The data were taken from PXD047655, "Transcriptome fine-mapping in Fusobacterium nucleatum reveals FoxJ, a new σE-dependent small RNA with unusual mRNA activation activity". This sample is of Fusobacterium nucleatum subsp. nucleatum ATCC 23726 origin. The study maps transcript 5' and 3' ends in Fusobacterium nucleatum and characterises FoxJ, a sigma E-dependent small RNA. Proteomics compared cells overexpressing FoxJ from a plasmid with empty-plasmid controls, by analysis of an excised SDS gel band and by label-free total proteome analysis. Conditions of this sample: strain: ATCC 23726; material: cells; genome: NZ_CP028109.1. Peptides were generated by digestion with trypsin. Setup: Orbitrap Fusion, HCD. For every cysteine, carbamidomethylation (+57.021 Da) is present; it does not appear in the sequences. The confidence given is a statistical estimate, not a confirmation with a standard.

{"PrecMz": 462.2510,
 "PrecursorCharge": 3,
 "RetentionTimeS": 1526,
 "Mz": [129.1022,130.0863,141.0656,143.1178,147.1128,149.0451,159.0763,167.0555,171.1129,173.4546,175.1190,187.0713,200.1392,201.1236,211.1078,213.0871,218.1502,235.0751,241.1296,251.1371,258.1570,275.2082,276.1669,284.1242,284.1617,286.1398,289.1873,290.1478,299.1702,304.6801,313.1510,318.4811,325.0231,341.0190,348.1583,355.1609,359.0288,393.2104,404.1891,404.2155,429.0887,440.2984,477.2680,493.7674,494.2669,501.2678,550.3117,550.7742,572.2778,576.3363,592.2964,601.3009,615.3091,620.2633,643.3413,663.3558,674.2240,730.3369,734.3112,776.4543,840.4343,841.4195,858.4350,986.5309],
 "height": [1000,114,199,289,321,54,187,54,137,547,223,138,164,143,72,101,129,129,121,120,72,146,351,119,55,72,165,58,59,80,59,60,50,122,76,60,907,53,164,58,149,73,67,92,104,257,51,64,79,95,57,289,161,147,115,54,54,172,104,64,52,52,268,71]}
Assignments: 147.1128 -> y1, 218.1502 -> y2, 289.1873 -> y3, 404.2155 -> y4, 501.2678 -> y5, 251.1371 -> y5++, 615.3091 -> y6, 730.3369 -> y7, 858.4350 -> y8, 986.5309 -> y9, 493.7674 -> y9++, 550.3117 -> y10++, 643.3413 -> y12++, 171.1129 -> b2, 286.1398 -> b3, 129.1022 -> y1-H2O, 130.0863 -> y1-NH3, 200.1392 -> y2-H2O, 201.1236 -> y2-NH3, 143.1178 -> a2, 284.1242 -> int PDA, 355.1609 -> int PDAA, 494.2669 -> y9++ 13C
First choice: VADIKKN[+0.9840]NPDAAK
Estimated probability: 95%
PTMs: deamidation on N7
Molecular formula: C59H101N17O21
Calculated mass: 1383.7358 Da
Error: -3.3 ppm
Explained intensity: 43%
Backbone bonds with an ion: 12 of 12
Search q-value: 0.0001
Protein match: Electron transfer flavoprotein FAD-binding domain protein (etfA, D5RDU7)
Protein's organism: Fusobacterium nucleatum
Order not shown by the fragments: none